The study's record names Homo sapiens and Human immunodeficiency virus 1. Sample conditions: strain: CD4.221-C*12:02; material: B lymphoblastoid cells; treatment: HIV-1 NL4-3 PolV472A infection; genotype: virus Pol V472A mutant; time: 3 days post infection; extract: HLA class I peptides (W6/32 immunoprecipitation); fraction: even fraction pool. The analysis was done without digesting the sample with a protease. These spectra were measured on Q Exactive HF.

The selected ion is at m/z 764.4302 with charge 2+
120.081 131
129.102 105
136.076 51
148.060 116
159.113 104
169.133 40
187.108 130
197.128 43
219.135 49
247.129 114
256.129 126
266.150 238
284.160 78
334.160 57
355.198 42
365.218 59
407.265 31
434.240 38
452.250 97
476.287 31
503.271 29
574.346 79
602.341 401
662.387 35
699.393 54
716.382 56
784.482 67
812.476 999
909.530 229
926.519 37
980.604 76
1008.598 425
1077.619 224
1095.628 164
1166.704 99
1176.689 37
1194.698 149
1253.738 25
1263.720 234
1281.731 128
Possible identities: {"RAQFVPLPVSVSVE": "near certain, 99%"}
Modified residues: none; Calculated mass: 1526.8457 Da; Order not fixed by the main ion series: R1-F4
Matched peaks:
ion	m/z
y1	148.060
y2	247.129
y3	334.160
y7	716.382
y9	926.519
b4	503.271
b5	602.341
b6	699.393
b7	812.476
b8	909.530
b9	1008.598
b10	1095.628
b11	1194.698
b12	1281.731
b10-H2O	1077.619
b11-H2O	1176.689
b12-H2O	1263.720
a5	574.346
a7	784.482
a9	980.604
a11	1166.704
a12	1253.738
internal VS-CO	159.113
internal VP-CO	169.133
internal VS	187.108
internal VP	197.128
internal PVS-H2O	266.150
internal PVS	284.160
internal VPLP	407.265
Imm-F	120.081